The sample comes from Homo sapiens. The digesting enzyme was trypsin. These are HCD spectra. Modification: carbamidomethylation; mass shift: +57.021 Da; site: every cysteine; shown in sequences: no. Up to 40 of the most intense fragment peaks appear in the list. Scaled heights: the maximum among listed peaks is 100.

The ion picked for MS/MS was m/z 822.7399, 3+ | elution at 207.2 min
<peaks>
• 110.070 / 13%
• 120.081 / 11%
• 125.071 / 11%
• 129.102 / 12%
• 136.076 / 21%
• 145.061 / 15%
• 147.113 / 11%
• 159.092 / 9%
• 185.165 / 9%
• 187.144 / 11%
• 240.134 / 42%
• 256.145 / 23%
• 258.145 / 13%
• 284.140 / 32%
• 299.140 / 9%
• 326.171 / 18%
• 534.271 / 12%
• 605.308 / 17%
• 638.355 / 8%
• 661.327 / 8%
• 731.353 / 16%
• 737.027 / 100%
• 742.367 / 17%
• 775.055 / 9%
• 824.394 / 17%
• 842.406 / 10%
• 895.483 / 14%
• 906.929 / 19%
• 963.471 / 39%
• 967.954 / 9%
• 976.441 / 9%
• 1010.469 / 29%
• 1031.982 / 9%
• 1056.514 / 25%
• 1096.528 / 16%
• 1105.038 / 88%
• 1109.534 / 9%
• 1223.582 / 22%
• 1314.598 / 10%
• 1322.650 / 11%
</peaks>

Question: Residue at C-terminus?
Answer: Lysine (K).

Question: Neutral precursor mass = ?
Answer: Taking the proton mass 1.00728 off the m/z and then multiplying by 3 gives 2465.198 Da.

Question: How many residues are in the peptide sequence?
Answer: Its length is 20 residues.

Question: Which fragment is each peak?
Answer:
147.113: y(1)
534.271: y(4)
605.308: y(5)
742.367: y(6)
1314.598: y(11)
842.406: y(14)^2
906.929: y(15)^2
963.471: y(16)^2
1056.514: y(17)^2
1105.038: y(18)^2
737.027: y(18)^3
145.061: b(1)
258.145: b(2)
1096.528: b(18)^2
129.102: y(1)-H2O
240.134: b(2)-H2O
256.145: int. PW-CO
284.140: int. PW
326.171: int. VPE
110.070: immonium H
159.092: immonium W

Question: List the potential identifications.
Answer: (carb)-TIPWLENRVPENTMHAMQQK
Certainty: 99%